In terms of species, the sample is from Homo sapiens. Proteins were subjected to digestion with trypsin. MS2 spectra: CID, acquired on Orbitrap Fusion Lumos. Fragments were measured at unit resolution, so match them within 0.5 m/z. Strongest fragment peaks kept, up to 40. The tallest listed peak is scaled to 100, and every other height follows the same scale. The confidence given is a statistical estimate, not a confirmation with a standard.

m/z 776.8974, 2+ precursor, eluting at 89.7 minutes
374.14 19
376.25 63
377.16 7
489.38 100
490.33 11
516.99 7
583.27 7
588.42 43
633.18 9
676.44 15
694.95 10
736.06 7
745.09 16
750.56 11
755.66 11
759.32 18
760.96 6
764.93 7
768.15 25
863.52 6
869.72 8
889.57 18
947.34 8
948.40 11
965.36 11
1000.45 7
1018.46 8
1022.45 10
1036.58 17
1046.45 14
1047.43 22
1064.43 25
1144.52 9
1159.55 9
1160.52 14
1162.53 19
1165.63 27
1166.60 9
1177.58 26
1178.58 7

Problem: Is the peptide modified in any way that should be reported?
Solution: Yes. What should be reported: oxidation on M6 and a TMT 6/10/11-plex tag on K11.

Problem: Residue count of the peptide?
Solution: Peptide length = 11 residues.

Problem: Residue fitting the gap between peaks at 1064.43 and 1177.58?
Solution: The interval measures 113.15 and matches leucine or isoleucine (L/I), residue mass 113.08.

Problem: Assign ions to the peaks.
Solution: y1 at 376.25, y1 M+1 at 377.16, y2 at 489.38, y2 M+1 at 490.33, y7++ at 583.27, y3 at 588.42, y9++ at 676.44, precursor-H2O++ at 768.15, y5 at 889.57, b8-H2O at 947.34, b8-NH3 at 948.40, b8 at 965.36, y6 at 1036.58, b9-H2O at 1046.45, b9-NH3 at 1047.43, b9 at 1064.43, b10-H2O at 1159.55, b10-NH3 at 1160.52, y7 at 1165.63, y7 M+1 at 1166.60, b10 at 1177.58, b10 M+1 at 1178.58

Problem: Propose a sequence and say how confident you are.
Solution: SNSVEM[Oxidation]DWVLK[TMT6plex]
Match confidence: 99%
Not ruled out: none